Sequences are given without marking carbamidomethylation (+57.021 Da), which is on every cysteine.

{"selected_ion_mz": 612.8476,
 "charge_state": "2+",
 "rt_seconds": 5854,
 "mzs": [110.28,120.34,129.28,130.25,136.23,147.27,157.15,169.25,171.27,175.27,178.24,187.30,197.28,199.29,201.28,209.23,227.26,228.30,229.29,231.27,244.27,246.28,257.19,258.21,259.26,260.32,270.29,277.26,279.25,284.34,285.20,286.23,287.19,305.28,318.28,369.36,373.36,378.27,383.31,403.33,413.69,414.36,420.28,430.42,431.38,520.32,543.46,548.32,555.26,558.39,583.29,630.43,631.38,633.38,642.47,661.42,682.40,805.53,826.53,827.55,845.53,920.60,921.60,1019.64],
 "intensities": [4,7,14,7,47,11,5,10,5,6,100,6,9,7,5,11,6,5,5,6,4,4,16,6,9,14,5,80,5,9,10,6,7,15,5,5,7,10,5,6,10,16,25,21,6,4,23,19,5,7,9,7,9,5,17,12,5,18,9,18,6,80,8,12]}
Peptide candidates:
  (+42.01)-YVDYVLGILK (45%)
  (+42.01)-YVDYVLGIIK (45%)
Fragment ions, taking the likeliest candidate: y1-H2O 129.28, imm. Y 136.23, y1 147.27, a1 178.24, y2 260.32, a2 277.26, b2-H2O 287.19, b2 305.28, y3 373.36, b3 420.28, y4 430.42, y4 isotope 431.38, y5 543.46, a4 555.26, b4 583.29, y6 642.47, b5 682.40, y7 805.53, y8 920.60, y8 isotope 921.60, y9 1019.64

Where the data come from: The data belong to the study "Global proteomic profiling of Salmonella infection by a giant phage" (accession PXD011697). Sampled organism(s): Salmonella phage SPN3US. Sample details: material: cells; medium: M9CA medium with glucose. Digest: trypsin. Mass spectrometer used: Orbitrap Fusion Lumos. MS2 resolution: low (0.5 m/z tolerance).